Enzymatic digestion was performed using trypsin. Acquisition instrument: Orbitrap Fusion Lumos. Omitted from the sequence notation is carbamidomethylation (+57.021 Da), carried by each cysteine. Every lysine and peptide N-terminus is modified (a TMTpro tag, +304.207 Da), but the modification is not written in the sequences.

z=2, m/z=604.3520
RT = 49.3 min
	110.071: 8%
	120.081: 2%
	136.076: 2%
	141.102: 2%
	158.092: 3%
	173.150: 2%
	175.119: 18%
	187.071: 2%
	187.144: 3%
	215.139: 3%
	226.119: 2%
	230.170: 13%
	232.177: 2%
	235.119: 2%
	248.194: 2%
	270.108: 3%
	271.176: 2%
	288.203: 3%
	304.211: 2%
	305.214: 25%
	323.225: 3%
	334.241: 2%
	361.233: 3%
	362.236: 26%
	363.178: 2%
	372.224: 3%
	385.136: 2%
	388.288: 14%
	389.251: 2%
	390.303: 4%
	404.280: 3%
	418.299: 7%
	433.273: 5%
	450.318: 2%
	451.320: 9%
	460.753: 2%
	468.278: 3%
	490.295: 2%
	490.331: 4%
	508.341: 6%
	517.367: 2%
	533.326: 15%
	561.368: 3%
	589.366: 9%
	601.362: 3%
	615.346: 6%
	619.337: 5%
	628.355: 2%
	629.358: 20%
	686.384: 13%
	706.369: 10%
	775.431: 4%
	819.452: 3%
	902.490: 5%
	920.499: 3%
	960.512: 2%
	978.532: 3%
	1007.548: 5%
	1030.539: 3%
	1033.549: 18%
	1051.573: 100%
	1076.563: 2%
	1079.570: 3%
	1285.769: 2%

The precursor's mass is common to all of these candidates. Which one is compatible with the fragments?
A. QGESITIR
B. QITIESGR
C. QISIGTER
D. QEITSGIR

Answer: A
b and y ions matched: 11 for A, 3 for B, 3 for C and 5 for D.

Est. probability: 99%
Marked peaks: 158.092 = y1-NH3, 175.119 = y1, 271.176 = y2-NH3, 288.203 = y2, 305.214 = whole tag, 372.224 = y3-NH3, 389.251 = y3, 433.273 = b1, 490.295 = b2, 589.366 = y5, 619.337 = b3, 706.369 = b4, 775.431 = y7, 819.452 = b5, 902.490 = b6-H2O, 920.499 = b6